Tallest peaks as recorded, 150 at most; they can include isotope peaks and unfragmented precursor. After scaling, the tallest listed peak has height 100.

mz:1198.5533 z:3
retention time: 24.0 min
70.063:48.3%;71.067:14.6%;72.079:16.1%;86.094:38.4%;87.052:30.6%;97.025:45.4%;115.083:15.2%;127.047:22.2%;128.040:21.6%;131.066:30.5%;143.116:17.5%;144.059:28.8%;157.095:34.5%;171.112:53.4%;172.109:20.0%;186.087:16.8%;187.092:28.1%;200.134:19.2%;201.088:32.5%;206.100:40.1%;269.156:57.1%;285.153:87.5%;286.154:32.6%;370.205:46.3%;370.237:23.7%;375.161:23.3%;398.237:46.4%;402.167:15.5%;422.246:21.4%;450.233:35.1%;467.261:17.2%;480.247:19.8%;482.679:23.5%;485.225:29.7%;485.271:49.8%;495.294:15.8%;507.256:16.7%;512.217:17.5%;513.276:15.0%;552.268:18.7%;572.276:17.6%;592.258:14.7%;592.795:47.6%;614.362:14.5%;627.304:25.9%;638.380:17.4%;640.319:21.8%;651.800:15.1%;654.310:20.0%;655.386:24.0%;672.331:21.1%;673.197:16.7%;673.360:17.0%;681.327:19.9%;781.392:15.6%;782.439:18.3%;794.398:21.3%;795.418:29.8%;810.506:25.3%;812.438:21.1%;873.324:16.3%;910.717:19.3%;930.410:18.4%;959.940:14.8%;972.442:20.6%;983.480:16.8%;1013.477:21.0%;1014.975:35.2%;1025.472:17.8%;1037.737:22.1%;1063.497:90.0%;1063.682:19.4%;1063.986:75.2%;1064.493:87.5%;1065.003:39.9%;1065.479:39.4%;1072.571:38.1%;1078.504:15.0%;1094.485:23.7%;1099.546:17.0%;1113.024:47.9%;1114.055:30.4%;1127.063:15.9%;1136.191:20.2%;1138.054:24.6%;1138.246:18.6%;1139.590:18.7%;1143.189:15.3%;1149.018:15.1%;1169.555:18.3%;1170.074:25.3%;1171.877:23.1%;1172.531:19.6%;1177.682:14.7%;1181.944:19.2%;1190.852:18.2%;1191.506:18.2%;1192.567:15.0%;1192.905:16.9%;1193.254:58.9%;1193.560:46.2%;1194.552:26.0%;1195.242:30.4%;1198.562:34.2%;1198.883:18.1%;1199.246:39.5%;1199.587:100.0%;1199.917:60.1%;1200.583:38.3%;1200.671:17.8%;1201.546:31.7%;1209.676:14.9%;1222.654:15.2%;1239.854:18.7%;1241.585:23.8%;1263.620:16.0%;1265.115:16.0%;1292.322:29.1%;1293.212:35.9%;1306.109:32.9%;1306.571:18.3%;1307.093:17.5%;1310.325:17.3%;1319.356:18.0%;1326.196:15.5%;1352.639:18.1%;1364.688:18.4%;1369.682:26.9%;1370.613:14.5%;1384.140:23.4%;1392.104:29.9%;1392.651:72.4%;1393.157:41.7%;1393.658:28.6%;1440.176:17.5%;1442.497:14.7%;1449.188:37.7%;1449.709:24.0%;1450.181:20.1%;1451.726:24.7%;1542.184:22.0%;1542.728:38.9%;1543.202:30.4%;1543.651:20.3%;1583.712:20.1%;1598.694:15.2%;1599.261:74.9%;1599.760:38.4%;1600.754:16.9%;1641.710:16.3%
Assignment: VANLNGELGDSWIVPLDNLTKDDLEEEEDTHL 0.90
Formula: C155H241N39O59
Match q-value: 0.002
Protein: Podocalyxin (PODXL, A0A8D0XBD5)
Precursor neutral mass: 3592.638 Da
Residues whose order the peaks leave open: V1-A2, N5-D10, S11-W12, L16-E28, H31-L32
Peak annotations: immonium P (70.06), immonium V (72.08), immonium L/I (86.09), a2 (143.12), b2 (171.11), y2 (269.16), b3 (285.15), b3 iso1 (286.15), y3 (370.21), b4 (398.24), y4 (485.23), b6-17 (552.27), b7-17 (681.33), b8-17 (794.40), b10 (983.48), y17^2 (1014.98), y18^2 (1063.50), y19^2 (1113.02), y20^2 (1169.56), precursor-18^3 (1192.57), precursor-18^3 iso1 (1192.91), precursor^3 (1198.56), y22^2 (1306.11), b13-17 (1352.64), b13 (1369.68), y25-17^2 (1440.18), b14-17 (1451.73)

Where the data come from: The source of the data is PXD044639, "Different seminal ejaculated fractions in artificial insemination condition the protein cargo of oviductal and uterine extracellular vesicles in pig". organism=Sus scrofa domesticus. Sample details: strain: Large White x Landrace crossbred sows; time: day 6 after onset of estrus or insemination; method: Agilent 6550 Q-TOF, reversed-phase C18, positive ESI, auto MS/MS. Protein digestion was performed with trypsin. Dissociation method: CID.